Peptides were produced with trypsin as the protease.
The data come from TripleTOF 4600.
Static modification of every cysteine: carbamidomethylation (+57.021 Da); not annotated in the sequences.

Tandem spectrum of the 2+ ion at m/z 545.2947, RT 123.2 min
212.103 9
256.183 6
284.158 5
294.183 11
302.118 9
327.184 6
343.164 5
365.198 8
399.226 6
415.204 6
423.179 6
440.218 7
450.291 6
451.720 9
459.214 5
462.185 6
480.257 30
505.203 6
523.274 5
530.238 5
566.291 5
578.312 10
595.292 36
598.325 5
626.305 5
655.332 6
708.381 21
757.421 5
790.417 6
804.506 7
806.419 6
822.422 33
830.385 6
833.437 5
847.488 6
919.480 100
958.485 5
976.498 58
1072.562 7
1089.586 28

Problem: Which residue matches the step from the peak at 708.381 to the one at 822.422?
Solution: For a gap of 114.041, the match is asparagine (N), with residue mass 114.043.

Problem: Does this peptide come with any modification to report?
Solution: Modifications to report: none.

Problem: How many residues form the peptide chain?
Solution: The peptide is 9 residues long.

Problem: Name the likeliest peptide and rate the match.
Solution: {"LGPNLDWFK": 0.99}

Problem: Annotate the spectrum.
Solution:
internal PN: 212.103
y2: 294.183
internal DW: 302.118
internal NLD: 343.164
internal LDW: 415.204
internal PNLD: 440.218
y7-17^2: 451.720
y3: 480.257
y4: 595.292
y5: 708.381
y6: 822.422
y7: 919.480
y8-18: 958.485
y8: 976.498
prec: 1089.586

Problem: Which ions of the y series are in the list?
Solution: y2, y3, y4, y5, y6, y7 and y8.